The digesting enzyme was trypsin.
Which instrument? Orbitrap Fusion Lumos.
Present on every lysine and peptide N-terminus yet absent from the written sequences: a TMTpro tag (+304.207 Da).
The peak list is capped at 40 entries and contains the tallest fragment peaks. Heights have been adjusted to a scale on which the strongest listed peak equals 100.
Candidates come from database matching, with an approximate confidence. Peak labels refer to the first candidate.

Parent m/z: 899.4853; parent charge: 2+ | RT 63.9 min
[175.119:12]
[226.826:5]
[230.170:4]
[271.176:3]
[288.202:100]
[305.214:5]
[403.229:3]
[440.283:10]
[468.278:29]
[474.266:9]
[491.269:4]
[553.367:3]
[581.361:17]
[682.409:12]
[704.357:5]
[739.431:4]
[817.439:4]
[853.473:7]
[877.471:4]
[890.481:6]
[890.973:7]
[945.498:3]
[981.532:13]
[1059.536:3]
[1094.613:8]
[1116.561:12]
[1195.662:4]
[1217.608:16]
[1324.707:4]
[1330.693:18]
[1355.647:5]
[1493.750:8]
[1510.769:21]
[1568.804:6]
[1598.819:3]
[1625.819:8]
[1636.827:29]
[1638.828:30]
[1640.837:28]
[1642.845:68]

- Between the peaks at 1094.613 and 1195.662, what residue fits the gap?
  The interval measures 101.049 and matches threonine (T), residue mass 101.048.

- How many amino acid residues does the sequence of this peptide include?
  It has 13 residues.

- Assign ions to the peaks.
  175.119 -> y1, 271.176 -> y2-NH3, 288.202 -> y2, 305.214 -> cleaved tag, 403.229 -> y3, 440.283 -> a1, 468.278 -> b1, 474.266 -> y4, 553.367 -> a2, 581.361 -> b2, 682.409 -> b3, 704.357 -> y6, 739.431 -> b4, 817.439 -> y7, 853.473 -> b5, 890.481 -> parent-H2O^2, 890.973 -> parent-NH3^2, 945.498 -> y8, 981.532 -> b6, 1059.536 -> y9, 1094.613 -> b7, 1116.561 -> y10, 1195.662 -> b8, 1217.608 -> y11, 1324.707 -> b9, 1330.693 -> y12, 1493.750 -> b11-NH3, 1510.769 -> b11

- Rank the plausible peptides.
  YLTGNQLTEADIR
Probability: 99%

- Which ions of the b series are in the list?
  b1, b2, b3, b4, b5, b6, b7, b8, b9 and b11.

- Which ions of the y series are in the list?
  y1, y2, y3, y4, y6, y7, y8, y9, y10, y11 and y12.